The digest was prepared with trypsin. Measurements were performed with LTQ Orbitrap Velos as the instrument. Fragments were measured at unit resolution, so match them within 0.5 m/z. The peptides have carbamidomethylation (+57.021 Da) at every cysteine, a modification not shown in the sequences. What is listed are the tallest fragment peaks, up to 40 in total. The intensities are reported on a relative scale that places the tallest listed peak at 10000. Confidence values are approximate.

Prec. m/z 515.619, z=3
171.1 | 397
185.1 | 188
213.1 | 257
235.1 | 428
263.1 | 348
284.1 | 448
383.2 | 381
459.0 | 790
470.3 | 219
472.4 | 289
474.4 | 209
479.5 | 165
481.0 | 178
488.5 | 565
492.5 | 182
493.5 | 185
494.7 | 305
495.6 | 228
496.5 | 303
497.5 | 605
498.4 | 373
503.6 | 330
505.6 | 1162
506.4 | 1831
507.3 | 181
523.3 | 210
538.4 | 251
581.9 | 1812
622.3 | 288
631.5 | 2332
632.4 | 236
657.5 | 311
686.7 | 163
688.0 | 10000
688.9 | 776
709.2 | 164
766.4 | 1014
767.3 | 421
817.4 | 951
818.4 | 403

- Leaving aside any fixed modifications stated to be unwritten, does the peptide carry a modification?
  No, nothing to report.

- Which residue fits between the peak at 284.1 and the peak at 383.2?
  The match is valine (V): gap 99.1, residue mass 99.1.

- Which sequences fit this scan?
  AVLVSSGVEAEKLDK
Probability correct: 99%

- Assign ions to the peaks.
  y13 2+ 688.0, y12 2+ 631.5, y11 2+ 581.9, b3 284.1, b2 171.1, b4 383.2, y9 2+ 494.7, y10 2+ 538.4, b5 470.3

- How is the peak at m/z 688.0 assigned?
  The m/z 688.0 peak is y13 2+, meaning the last 13 residues (LVSSGVEAEKLDK), charge 2+.

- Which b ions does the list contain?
  b2, b3, b4 and b5.

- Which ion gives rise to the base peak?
  m/z 688.0: y13 2+, the last 13 residues (LVSSGVEAEKLDK), charge 2+.

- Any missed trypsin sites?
  Yes: after K12 (1 in all).